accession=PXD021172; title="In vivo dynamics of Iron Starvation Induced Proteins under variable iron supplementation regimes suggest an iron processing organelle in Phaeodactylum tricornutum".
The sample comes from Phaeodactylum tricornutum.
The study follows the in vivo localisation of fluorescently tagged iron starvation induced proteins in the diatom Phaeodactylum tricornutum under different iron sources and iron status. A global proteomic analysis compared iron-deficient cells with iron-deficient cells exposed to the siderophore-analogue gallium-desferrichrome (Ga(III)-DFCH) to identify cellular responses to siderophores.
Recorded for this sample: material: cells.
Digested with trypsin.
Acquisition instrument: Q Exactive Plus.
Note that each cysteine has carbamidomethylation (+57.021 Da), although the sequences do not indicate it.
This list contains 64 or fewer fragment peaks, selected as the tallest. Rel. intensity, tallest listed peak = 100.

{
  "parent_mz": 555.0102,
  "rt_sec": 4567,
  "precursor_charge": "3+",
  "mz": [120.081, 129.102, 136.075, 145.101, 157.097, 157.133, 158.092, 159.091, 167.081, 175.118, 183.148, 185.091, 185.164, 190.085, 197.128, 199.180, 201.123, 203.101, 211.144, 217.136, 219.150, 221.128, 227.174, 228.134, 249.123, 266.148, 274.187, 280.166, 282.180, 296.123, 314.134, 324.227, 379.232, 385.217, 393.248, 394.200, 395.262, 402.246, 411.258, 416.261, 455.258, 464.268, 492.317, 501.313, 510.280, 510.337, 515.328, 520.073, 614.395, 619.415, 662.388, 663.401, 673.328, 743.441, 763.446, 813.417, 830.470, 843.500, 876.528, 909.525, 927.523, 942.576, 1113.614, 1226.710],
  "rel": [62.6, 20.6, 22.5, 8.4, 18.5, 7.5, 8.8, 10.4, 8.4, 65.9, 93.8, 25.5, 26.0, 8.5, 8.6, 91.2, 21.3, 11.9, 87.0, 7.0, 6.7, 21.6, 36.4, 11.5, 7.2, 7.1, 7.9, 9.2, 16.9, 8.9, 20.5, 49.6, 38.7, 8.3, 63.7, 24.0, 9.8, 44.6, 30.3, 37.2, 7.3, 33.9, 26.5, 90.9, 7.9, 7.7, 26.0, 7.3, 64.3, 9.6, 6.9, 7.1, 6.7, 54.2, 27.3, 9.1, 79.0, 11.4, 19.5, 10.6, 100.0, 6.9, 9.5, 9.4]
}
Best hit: ILPILSVPSEIVQVR - very high
Modified residues: none
Matched intensity: 64%
Protein match: Uncharacterized protein (PHATR_46662, B5Y3D3)
Residues: 65-79
Taxon: Phaeodactylum tricornutum
Measured neutral mass: 1662.009 Da
Order not fixed by the main ion series: S6-V7
Fragment ions: 157.097: int(PS-CO) | 158.092: y(1)-NH3+ | 167.081: int(PS-H2O) | 175.118: y(1)+ | 183.148: int(LP-CO) | 185.091: int(PS) | 197.128: int(VP) | 199.180: a(2)+ | 201.123: int(LS) | 211.144: int(LP) | 227.174: b(2)+ | 228.134: int(VQ) | 274.187: y(2)+ | 296.123: int(PSE-H2O) | 314.134: int(PSE) | 324.227: b(3)+ | 385.217: y(3)-NH3+ | 402.246: y(3)+ | 411.258: int(PILS) | 455.258: y(8)-H2O++ | 464.268: y(8)++ | 501.313: y(4)+ | 614.395: y(5)+ | 619.415: b(6)-H2O+ | 743.441: y(6)+ | 830.470: y(7)+ | 927.523: y(8)+ | 1113.614: y(10)+ | 1226.710: y(11)+